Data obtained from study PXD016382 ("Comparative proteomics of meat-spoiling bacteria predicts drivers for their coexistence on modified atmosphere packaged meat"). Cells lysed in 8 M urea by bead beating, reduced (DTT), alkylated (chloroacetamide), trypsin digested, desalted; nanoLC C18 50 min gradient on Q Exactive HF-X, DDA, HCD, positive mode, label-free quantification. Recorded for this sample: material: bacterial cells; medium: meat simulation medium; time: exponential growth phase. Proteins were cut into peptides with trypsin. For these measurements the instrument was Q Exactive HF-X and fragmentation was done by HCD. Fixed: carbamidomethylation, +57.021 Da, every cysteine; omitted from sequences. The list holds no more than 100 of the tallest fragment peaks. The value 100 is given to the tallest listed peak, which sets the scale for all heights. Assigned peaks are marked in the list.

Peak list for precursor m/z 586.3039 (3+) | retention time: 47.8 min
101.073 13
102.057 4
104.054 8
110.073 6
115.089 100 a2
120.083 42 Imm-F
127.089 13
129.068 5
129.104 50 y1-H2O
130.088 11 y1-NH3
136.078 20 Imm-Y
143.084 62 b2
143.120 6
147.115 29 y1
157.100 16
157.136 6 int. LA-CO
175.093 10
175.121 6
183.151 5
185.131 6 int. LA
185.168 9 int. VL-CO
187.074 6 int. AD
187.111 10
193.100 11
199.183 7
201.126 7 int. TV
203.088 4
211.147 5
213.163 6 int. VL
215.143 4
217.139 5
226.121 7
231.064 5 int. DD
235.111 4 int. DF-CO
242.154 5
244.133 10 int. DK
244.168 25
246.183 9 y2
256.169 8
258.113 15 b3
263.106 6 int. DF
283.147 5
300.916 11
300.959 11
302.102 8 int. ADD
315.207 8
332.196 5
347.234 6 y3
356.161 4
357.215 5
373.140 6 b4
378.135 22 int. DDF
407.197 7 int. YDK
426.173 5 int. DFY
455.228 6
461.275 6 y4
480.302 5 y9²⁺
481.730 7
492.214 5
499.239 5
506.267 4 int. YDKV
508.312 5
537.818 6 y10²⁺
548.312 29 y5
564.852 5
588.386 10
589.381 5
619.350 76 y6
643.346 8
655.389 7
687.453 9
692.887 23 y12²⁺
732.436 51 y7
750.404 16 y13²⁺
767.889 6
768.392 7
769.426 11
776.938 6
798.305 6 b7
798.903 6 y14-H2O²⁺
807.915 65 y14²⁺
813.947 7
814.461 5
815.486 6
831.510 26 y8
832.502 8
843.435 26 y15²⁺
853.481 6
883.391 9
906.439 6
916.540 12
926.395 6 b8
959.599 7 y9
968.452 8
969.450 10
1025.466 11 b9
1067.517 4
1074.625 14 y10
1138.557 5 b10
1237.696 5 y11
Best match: AADDFYDKVLASNTVK (very strong, 99%)
Elemental formula: C78H121N19O27; Calculated mass: 1755.8679 Da; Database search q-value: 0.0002; Measured neutral mass: 1755.890 Da